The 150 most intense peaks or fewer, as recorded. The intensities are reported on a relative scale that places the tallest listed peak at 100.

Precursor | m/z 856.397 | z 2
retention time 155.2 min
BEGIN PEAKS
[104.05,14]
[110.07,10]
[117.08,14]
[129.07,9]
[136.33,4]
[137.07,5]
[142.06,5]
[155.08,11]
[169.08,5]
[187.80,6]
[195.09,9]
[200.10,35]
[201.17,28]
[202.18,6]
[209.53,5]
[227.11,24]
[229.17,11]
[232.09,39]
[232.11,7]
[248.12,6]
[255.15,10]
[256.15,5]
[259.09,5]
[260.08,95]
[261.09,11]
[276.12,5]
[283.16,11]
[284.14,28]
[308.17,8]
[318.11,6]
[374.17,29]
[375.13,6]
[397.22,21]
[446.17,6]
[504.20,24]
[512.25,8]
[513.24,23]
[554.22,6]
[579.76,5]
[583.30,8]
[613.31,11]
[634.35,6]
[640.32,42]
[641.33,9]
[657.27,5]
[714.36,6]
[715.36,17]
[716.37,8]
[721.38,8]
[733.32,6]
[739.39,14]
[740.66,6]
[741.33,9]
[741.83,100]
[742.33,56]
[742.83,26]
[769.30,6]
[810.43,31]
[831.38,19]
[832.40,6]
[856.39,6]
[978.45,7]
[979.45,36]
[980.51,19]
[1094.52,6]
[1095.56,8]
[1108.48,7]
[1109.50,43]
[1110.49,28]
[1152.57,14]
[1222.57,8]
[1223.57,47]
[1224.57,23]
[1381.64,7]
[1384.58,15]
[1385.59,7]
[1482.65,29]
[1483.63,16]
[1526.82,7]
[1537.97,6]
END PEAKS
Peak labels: imm. M = 104.05, imm. H = 110.07, b2 = 129.07, b3 = 200.10, y2 = 227.11, y3 = 284.14, LGH internal = 308.17, AMD internal = 318.11, GAMD internal = 375.13, y4 = 397.22, b5 = 446.17, y5 = 583.30, y6 = 640.32, y6 13C = 641.33, y7 = 739.39, y8 = 810.43, y11 = 1095.56, y12 = 1152.57, y14 = 1381.64
Peptide: AGAMDNGDGIAVGWLGHA - very high, 99%
PTMs: none
Matched intensity: 23%
Cleavages seen: 13 of 17
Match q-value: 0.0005
Protein's organism: Physcomitrium patens
Observed mass: 1710.779 Da
Residues the ladder does not order: A1-G2, D8-I10, H17-A18

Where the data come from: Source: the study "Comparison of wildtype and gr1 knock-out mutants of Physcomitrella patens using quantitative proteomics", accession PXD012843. Sample species: Physcomitrium patens. Sample details: material: protonema; treatment: low light; mixed genotypes: wild type background (plastid roGFP2 sensor line) and gr1 knockout. Digested with trypsin. MS instrument: Q Exactive | fragmentation: HCD.